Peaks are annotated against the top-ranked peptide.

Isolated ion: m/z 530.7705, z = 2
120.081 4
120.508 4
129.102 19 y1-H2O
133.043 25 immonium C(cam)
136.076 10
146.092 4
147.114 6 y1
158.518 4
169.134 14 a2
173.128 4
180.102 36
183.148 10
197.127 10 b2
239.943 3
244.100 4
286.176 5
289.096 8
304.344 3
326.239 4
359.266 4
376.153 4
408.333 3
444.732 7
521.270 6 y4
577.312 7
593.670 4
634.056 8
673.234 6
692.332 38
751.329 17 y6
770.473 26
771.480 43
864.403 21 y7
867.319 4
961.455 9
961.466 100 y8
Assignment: VPLDDC(cam)TIK - near certain, 99%
Intensity explained: 45%
Protein match: N-acetylglucosamine repressor (nagC, P0AF22)
Taxon: Escherichia coli
Precursor neutral mass: 1059.526 Da
Order not fixed by the main ion series: C6-I8

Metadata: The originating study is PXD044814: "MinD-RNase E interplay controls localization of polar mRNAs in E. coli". Organism(s): Escherichia coli. Conditions of this sample: strain: chi1488 (minicell-producing); material: minicells (cell poles); extract: anti-GFP pull-down of MS2-GFP-bound RNA, on-bead tryptic digest. The enzyme used for digestion was trypsin. Mass spectrometer used: Q Exactive Plus. Note that fragments of known charge are reported as if singly charged.